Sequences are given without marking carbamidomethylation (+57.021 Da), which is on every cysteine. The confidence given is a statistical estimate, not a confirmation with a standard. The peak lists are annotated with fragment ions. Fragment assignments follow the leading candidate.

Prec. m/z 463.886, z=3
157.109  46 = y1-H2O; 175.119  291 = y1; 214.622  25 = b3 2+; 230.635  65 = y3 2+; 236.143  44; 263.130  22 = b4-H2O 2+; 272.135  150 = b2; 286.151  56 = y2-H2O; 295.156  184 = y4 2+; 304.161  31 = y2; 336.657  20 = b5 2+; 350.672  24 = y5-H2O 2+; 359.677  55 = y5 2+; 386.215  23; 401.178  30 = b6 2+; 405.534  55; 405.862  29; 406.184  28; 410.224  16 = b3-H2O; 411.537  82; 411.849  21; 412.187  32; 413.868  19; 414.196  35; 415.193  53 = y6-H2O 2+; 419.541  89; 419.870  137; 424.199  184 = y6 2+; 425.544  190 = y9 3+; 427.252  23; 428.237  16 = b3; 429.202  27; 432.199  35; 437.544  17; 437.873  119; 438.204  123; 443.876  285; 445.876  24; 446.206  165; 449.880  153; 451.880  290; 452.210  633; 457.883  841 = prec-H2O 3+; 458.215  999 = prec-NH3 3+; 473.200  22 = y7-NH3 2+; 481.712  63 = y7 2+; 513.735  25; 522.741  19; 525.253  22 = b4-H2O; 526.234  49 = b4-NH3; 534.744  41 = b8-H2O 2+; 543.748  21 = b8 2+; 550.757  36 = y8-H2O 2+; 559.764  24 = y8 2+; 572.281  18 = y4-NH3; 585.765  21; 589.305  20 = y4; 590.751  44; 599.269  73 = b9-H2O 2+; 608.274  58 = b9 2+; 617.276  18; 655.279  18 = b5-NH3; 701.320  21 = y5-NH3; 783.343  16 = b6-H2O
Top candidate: DRRDEEERER
Posterior probability: 0.99
Formula: C52H88N22O23 | Calculated mass: 1388.6393 Da | Matched intensity: 59% | From protein: Pre-mRNA 3'-end-processing factor FIP1 (LOC113492887, A0A7E5VDM3) | Measured neutral mass: 1388.636 Da | Order taken from the database: none

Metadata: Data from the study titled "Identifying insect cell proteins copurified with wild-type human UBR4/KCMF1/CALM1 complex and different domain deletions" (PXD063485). The material is from Trichoplusia ni. Cleaved with Asp-N. MS instrument: Orbitrap Exploris 480 | fragmentation: HCD.